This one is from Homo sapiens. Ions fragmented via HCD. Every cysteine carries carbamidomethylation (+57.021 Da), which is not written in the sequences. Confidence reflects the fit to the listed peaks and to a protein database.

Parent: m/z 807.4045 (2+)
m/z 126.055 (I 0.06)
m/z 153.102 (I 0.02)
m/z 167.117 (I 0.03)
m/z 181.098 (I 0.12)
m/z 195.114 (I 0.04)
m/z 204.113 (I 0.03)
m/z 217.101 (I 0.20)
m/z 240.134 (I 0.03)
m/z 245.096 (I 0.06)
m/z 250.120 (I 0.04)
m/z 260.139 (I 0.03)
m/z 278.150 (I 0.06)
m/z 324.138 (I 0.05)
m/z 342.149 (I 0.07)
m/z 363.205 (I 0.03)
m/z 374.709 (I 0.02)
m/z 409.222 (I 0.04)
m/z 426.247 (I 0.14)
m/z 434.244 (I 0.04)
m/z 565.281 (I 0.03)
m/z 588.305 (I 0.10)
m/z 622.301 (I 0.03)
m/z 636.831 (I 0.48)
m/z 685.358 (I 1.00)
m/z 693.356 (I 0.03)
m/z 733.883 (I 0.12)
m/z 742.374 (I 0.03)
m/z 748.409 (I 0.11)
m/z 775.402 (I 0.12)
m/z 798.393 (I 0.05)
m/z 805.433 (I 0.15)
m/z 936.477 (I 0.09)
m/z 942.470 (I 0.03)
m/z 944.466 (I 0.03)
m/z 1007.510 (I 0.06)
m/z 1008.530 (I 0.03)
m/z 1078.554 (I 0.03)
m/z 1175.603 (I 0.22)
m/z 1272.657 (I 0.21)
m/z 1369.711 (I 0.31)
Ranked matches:
1. M[+15.9949]PPPPAAMGPPGAPPGR (0.99)
Modifications: oxidation on M1
Precursor error: +5.6 ppm
Cleavages seen: 10 of 16
Observed mass: 1612.794 Da
Labelled peaks: 685.358 (y15²⁺) | 636.831 (y14²⁺) | 1369.711 (y15) | 1175.603 (y13) | 1272.657 (y14) | 217.101 (a2) | 805.433 (y9) | 426.247 (y4) | 775.402 (precursor-CH4SO²⁺) | 181.098 (b2-CH4SO) | 733.883 (y16²⁺) | 748.409 (y8) | 588.305 (y13²⁺) | 936.477 (y10) | 342.149 (b3) | 1007.510 (y11) | 245.096 (b2) | 278.150 (b3-CH4SO) | 324.138 (b3-H2O) | 798.393 (precursor-H2O²⁺) | 195.114 (internal PP) | 409.222 (y4-NH3) | 434.244 (internal PPPAA) | 363.205 (internal PPPA) | 1078.554 (y12) | 167.117 (internal PP-CO) | 565.281 (internal PPPAAM) | 240.134 (internal PAA) | 374.709 (y8²⁺)